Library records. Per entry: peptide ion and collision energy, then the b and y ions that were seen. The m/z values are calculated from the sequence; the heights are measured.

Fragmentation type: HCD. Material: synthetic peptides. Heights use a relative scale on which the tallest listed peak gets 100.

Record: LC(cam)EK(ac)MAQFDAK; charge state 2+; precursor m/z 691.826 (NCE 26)
147.113:47.00 "y1"
218.150:23.00 "y2"
274.122:60.99 "b2"
333.177:18.01 "y3"
403.165:18.01 "b3"
480.245:32.01 "y4"
573.270:27.00 "b4"
608.304:24.00 "y5"
635.284:91.02 "y10++"
679.341:73.00 "y6"
704.311:14.00 "b5"
775.348:5.00 "b6"
810.381:75.00 "y7"
903.406:5.00 "b7"
980.487:60.01 "y8"
1109.530:100.00 "y9"
1165.502:5.00 "b9"

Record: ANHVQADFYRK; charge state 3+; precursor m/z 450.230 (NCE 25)
147.113:5.00 "y1"
186.087:14.00 "b2"
211.611:1.00 "b4++"
233.642:5.00 "y3++"
275.640:11.00 "b5++"
303.214:6.00 "y2"
307.176:100.00 "y4++"
311.159:4.00 "b6++"
323.146:28.00 "b3"
364.690:14.00 "y5++"
368.672:11.00 "b7++"
400.208:13.00 "y6++"
422.215:20.00 "b4"
464.238:13.00 "y7++"
466.277:46.00 "y3"
513.772:34.01 "y8++"
550.273:20.00 "b5"
582.301:91.99 "y9++"
601.789:6.00 "b10++"
613.346:49.00 "y4"
621.310:10.00 "b6"
639.323:13.00 "y10++"
728.373:34.01 "y5"
736.337:27.00 "b7"
799.410:27.00 "y6"
883.406:2.00 "b8"
927.468:10.00 "y7"
1026.537:4.00 "y8"

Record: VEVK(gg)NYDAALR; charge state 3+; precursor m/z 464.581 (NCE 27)
175.119:12.00 "y1"
215.642:1.00 "y4++"
229.118:62.01 "b2"
288.203:15.00 "y2"
328.187:6.00 "b3"
342.687:1.00 "b5++"
354.687:3.00 "y6++"
359.240:35.01 "y3"
424.219:3.00 "b6++"
430.277:91.99 "y4"
481.733:2.00 "b7++"
532.778:32.01 "y8++"
545.304:100.00 "y5"
570.325:5.00 "b4"
582.312:46.00 "y9++"
609.312:5.00 "b10++"
646.833:4.00 "y10++"
684.367:7.00 "b5"
708.367:30.00 "y6"
822.410:47.00 "y7"
962.458:2.00 "b7"
1064.548:4.00 "y8"